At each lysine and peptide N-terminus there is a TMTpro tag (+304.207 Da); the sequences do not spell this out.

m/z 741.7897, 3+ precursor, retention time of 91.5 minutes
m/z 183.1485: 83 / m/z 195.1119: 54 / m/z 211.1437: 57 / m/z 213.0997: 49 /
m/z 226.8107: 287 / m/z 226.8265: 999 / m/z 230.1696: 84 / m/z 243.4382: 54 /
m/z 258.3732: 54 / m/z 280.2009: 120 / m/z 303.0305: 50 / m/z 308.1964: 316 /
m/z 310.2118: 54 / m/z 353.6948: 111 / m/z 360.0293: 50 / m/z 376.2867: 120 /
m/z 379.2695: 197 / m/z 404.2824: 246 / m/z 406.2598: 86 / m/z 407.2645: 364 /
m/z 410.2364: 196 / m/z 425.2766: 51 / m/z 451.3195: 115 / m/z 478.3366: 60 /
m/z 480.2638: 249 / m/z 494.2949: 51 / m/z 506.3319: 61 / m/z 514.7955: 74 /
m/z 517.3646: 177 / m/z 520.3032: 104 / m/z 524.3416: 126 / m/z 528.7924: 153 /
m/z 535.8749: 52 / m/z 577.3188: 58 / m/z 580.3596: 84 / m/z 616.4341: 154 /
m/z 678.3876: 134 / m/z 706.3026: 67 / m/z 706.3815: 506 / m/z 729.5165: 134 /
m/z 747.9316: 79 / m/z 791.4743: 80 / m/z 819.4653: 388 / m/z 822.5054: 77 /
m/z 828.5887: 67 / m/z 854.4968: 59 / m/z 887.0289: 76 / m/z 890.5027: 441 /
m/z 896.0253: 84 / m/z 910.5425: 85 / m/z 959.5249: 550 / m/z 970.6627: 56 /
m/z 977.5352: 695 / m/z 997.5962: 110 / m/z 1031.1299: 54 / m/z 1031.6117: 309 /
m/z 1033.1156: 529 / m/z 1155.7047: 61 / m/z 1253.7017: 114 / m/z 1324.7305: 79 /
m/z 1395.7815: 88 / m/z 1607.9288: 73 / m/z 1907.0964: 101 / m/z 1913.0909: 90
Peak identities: y1 +K 451.3195, y2 +E 580.3596, y9 1253.7017, y10 +A 1324.7305, y11 +A 1395.7815, y12^2 +V 747.9316, y13 +L 1607.9288, y15^2 +LV 910.5425, b1 +V 404.2824, b2 +L 517.3646, b3 +V 616.4341, b4 +L 729.5165, b5 +V 828.5887, b7 +AA 970.6627, a1 376.2867
Ranking:
1. VLVLVAAPEGIAALEK with a sodium ion in place of a proton (+21.982 Da) (unlocalised), 0.90

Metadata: The digest was prepared with trypsin. These spectra were measured on Orbitrap Fusion Lumos.